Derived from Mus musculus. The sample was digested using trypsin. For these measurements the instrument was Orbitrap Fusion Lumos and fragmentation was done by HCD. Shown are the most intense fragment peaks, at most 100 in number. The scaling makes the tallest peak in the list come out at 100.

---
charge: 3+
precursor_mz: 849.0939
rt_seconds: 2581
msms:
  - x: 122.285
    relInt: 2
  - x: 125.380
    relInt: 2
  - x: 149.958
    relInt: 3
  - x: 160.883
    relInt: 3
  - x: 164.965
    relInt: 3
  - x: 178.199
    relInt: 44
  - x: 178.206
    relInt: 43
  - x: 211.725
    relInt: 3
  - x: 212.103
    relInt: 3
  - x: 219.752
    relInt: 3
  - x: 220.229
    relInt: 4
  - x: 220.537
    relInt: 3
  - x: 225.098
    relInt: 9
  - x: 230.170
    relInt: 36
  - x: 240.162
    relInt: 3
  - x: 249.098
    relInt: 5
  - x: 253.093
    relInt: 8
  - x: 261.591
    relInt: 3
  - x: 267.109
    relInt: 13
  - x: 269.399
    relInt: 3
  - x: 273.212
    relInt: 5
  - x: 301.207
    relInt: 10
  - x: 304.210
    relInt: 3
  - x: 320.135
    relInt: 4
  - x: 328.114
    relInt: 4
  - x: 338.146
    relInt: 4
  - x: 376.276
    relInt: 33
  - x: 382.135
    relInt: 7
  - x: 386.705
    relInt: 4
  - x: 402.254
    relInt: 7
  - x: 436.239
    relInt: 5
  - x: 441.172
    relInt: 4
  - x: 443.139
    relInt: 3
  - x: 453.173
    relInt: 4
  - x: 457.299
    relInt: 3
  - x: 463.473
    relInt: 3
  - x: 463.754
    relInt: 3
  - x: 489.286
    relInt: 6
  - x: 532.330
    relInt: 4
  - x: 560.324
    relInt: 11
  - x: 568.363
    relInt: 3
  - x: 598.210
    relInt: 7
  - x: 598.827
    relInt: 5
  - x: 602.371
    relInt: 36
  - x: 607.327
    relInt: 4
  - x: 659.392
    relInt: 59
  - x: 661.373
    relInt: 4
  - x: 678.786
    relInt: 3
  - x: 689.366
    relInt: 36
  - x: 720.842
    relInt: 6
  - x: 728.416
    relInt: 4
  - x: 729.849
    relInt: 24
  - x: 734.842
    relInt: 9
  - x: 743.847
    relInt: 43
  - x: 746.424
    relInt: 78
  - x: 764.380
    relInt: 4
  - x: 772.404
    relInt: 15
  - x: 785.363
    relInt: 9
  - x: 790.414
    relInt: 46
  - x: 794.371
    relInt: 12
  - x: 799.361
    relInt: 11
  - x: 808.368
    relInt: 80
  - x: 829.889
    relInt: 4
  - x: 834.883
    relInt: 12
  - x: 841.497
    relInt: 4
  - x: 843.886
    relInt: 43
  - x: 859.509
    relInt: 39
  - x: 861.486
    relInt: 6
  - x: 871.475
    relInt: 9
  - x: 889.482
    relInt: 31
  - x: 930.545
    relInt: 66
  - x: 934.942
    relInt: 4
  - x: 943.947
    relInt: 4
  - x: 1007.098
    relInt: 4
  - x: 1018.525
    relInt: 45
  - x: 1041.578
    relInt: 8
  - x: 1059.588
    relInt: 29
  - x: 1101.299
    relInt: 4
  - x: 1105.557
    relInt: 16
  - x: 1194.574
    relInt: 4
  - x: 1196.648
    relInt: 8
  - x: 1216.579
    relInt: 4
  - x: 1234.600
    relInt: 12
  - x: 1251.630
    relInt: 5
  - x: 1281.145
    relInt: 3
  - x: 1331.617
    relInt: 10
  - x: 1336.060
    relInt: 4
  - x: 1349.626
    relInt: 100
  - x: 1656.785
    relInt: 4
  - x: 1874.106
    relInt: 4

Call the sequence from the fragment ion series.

At charge 3+, a precursor m/z of 849.0939 gives a neutral mass of 2544.260 Da.

y ladder, read from the C-terminal end, beginning with water plus a proton (19.018):
y1 376.276: +357.258 = K(+229.16)
y3 602.371: +226.095 = a mass that would fit E + P
y4 659.392: +57.021 = G
y5 746.424: +87.032 = S
y6 859.509: +113.085 = L/I
y7 930.545: +71.036 = A
y8 1059.588: +129.043 = E
y9 1196.648: +137.060 = H
y ion 1656.785: +460.137 = a stretch that the mass alone does not identify
Gap from the last y ion to MH+: 888.48 = a stretch that the mass alone does not identify

Stepping through the b ions from the N-terminus, beginning from a proton (1.007):
b1 301.207: +300.200 = A with the terminal +229.16
b2 402.254: +101.047 = T
b3 489.286: +87.032 = S
b4 560.324: +71.038 = A
b5 689.366: +129.042 = E
b6 790.414: +101.048 = T
b7 889.482: +99.068 = V
b8 1018.525: +129.043 = E
b9 1105.557: +87.032 = S
b10 1234.600: +129.043 = E
b11 1349.626: +115.026 = a gap consistent with D

Putting the steps together: [+229.1629]-ATSAETVESE<gap 115.026>HEALSG<gap 226.095>K[+229.1629]. This is not a full sequence. Any L could be I.

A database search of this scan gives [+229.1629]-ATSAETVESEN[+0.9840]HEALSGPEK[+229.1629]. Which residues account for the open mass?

The gap of 115.026 is N[+0.9840], calculated 115.027.
The gap of 226.095 is PE, calculated 226.095.
Peptide mass: 2544.260 Da (calculated).

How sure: almost certain
Peak assignments:
* 376.276 = y1
* 602.371 = y3
* 659.392 = y4
* 746.424 = y5
* 859.509 = y6
* 930.545 = y7
* 1059.588 = y8
* 1196.648 = y9
* 598.827 = y9^2
* 764.380 = y12^2
* 1656.785 = y13
* 301.207 = b1
* 402.254 = b2
* 489.286 = b3
* 560.324 = b4
* 689.366 = b5
* 790.414 = b6
* 889.482 = b7
* 1018.525 = b8
* 1105.557 = b9
* 1234.600 = b10
* 1349.626 = b11
* 743.847 = b12^2
* 808.368 = b13^2
* 843.886 = b14^2
* 943.947 = b16^2
* 728.416 = y5-18
* 841.497 = y6-18
* 1041.578 = y8-18
* 772.404 = b6-18
* 871.475 = b7-18
* 1216.579 = b10-18
* 1331.617 = b11-18
* 734.842 = b12-18^2
* 799.361 = b13-18^2
* 834.883 = b14-18^2
* 934.942 = b16-18^2
* 273.212 = a1
* 532.330 = a4
* 661.373 = a5
* 861.486 = a7
* 225.098 = int(N[+0.9840]H-28)
* 249.098 = int(HE-18)
* 253.093 = int(N[+0.9840]H)
* 267.109 = int(HE)
* 320.135 = int(HEA-18)
* 338.146 = int(HEA)
* 382.135 = int(EN[+0.9840]H)
* 453.173 = int(N[+0.9840]HEA)
* 230.170 = tag ion